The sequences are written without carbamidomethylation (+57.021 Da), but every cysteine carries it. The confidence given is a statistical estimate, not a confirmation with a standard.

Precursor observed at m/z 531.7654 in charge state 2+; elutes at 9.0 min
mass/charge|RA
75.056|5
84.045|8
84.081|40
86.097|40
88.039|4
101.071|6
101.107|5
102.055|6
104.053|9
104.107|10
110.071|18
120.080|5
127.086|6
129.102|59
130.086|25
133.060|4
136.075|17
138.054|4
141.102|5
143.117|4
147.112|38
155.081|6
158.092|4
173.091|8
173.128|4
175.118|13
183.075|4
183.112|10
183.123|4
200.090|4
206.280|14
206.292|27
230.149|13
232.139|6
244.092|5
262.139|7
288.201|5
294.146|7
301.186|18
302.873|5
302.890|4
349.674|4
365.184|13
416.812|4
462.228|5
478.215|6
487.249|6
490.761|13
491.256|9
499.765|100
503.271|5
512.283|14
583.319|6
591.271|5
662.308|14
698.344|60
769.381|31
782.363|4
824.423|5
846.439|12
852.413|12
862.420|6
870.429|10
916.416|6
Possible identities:
* [Delta:H(2)C(2)]-RLTDADAM[Oxidation]K | leaning
Ion assignments: {"84.081": "imm. K-NH3", "86.097": "imm. L/I", "88.039": "imm. D", "101.107": "imm. K", "104.053": "imm. M", "129.102": "y1-H2O", "130.086": "y1-NH3", "147.112": "y1", "183.123": "b1", "230.149": "y2-CH4SO", "294.146": "y2", "301.186": "y3-CH4SO", "349.674": "b6++", "365.184": "y3", "487.249": "y5-CH4SO", "499.765": "precursor-CH4SO++", "512.283": "b4", "583.319": "b5", "698.344": "b6", "769.381": "b7", "852.413": "b8-CH4SO", "916.416": "b8"}

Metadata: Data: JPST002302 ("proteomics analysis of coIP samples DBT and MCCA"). Sample source (organism): Mus musculus. Recorded for this sample: genotype: wild type; treatment: anti-MCCA antibody pull-down. Digestion was done with trypsin. Instrument: Q Exactive (fragmentation by HCD).